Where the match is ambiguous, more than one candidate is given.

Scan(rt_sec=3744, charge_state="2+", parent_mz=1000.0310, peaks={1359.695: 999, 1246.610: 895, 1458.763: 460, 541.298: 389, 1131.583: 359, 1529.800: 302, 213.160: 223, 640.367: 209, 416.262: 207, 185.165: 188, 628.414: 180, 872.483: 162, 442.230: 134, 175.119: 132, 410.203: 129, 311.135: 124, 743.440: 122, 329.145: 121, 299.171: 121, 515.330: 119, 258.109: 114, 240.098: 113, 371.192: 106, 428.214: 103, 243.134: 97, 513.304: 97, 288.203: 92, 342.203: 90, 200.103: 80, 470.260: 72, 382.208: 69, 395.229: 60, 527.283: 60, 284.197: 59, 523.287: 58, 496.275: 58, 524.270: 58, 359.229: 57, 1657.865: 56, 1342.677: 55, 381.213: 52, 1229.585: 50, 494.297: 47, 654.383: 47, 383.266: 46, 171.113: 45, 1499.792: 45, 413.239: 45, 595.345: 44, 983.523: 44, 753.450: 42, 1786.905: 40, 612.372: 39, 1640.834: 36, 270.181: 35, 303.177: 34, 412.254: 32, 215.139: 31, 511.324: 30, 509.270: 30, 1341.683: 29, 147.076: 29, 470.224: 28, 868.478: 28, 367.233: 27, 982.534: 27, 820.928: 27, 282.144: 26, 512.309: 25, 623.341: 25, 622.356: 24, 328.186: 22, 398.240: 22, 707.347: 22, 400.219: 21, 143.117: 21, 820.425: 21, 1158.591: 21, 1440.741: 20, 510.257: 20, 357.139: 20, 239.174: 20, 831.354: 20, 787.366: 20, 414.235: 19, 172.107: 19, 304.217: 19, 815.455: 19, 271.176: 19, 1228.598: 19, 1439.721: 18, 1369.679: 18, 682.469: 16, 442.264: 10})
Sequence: VLEQAVIDMQEDLVQLR
Est. probability: 99%
Molecular formula: C86H147N23O29S
Monoisotopic mass: 1998.0456 Da
Precursor mass error: +0.9 ppm
Matched intensity: 85%
Cleavages seen: 14 of 16
Source protein: Membrane-associated protein Vipp1 (vipp1, Q55707)
Location: 28-44
Organism: Synechocystis sp.
Precursor neutral mass: 1998.047 Da
Order not shown by the fragments: V1-L2, M9-Q10
Fragment ions: {"143.117": "AV-CO internal", "171.113": "AV internal", "172.107": "QA-CO internal", "175.119": "y1", "185.165": "a2", "200.103": "QA internal", "213.160": "b2", "215.139": "LE-CO internal", "240.098": "EQ-H2O internal", "243.134": "LE internal", "258.109": "EQ internal", "271.176": "y2-NH3", "284.197": "AVI internal", "288.203": "y2", "299.171": "QAV internal", "311.135": "EQA-H2O internal", "328.186": "VID internal", "329.145": "EQA internal", "342.203": "b3", "371.192": "LEQ internal", "412.254": "QAVI internal", "416.262": "y3", "428.214": "EQAV internal", "442.230": "LEQA internal", "442.264": "a4", "470.260": "b4", "513.304": "a5", "515.330": "y4", "523.287": "b5-H2O", "524.270": "b5-NH3", "541.298": "b5", "612.372": "a6", "622.356": "b6-H2O", "623.341": "b6-NH3", "628.414": "y5", "640.367": "b6", "743.440": "y6", "753.450": "b7", "820.425": "y14-H2O++", "820.928": "y14-H2O++ isotope", "868.478": "b8", "872.483": "y7", "982.534": "y8-H2O", "983.523": "y8-NH3", "1131.583": "y9", "1228.598": "y10-H2O", "1229.585": "y10-NH3", "1246.610": "y10", "1341.683": "y11-H2O", "1342.677": "y11-NH3", "1359.695": "y11", "1440.741": "y12-H2O", "1458.763": "y12", "1529.800": "y13", "1640.834": "y14-NH3", "1657.865": "y14", "1786.905": "y15"}

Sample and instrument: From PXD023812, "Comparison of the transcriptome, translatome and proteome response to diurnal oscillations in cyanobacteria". Species sampled: Synechocystis sp. PCC 6803 substr. GT-I. Experimental condition: strain: PCC 6803 substrain GT-I; material: cells; medium: BG-11; setting: turbidostat photobioreactor, artificial day-night light regime, 7% CO2. Protein cleavage by trypsin. Instrument used: Q Exactive HF. Fragmentation used: HCD.